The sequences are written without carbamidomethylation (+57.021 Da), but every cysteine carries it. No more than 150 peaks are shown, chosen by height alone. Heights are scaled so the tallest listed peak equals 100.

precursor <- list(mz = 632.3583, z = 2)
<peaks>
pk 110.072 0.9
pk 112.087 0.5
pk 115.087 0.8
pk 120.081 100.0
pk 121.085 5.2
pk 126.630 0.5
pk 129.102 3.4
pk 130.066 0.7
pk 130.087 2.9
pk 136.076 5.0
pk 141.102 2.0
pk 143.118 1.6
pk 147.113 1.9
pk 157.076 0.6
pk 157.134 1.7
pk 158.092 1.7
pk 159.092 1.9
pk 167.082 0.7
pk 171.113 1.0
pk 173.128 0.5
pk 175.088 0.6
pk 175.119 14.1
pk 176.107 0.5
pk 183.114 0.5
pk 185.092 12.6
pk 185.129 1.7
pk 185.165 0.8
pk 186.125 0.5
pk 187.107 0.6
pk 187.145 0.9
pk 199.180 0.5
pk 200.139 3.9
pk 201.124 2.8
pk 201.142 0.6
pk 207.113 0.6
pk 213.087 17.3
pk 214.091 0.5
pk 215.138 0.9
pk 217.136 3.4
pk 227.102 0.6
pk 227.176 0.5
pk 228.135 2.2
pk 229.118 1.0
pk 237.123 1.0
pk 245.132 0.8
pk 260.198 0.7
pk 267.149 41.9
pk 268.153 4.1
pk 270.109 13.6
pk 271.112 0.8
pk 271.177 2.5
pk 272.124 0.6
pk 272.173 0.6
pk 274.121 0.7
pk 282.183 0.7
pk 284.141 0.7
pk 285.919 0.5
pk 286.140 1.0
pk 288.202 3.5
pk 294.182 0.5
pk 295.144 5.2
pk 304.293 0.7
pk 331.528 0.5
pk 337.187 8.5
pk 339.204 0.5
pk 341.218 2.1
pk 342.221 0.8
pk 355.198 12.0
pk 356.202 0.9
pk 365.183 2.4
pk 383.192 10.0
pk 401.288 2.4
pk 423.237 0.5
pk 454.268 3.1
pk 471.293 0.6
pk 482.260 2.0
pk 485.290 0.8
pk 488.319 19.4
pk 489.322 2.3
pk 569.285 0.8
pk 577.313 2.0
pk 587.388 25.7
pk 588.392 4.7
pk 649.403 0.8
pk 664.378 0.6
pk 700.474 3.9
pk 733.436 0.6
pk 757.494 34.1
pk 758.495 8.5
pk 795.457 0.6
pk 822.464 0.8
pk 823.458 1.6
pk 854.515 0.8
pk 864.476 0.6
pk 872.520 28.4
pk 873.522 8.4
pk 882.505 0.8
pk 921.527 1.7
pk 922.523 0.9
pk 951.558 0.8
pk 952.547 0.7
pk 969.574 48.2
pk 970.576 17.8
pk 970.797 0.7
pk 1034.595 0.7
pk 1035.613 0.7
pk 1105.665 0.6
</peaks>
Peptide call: FFPDGLVSIIR - 0.99
Formula: C61H94N14O15
Calculated mass: 1262.7023 Da
Mass error: -0.2 ppm
Bonds covered: 9 of 10
Interpreted peaks: 112.087 Imm-R-NH3, 120.081 Imm-F, 121.085 Imm-F M+1, 143.118 int GL-CO, 158.092 y1-NH3, 171.113 int GL, 173.128 int SI-CO, 175.119 y1, 183.114 int SI-H2O, 185.092 int PD-CO, 187.107 int VS, 199.180 int II-CO, 201.124 int SI, 213.087 int PD, 214.091 int PD M+1, 227.176 int II, 267.149 a2, 268.153 a2 M+1, 270.109 int PDG, 271.112 int PDG M+1, 271.177 y2-NH3, 286.140 int DGL, 288.202 y2, 295.144 b2, 383.192 int PDGL, 401.288 y3, 471.293 y4-NH3, 482.260 int PDGLV, 485.290 y9 2+, 488.319 y4, 489.322 y4 M+1, 587.388 y5, 588.392 y5 M+1, 700.474 y6, 757.494 y7, 758.495 y7 M+1, 854.515 y8-H2O, 872.520 y8, 873.522 y8 M+1, 951.558 y9-H2O, 952.547 y9-NH3, 969.574 y9, 970.576 y9 M+1

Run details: Proteins were proteolysed with trypsin. The mass spectrometer used for acquisition was Q Exactive.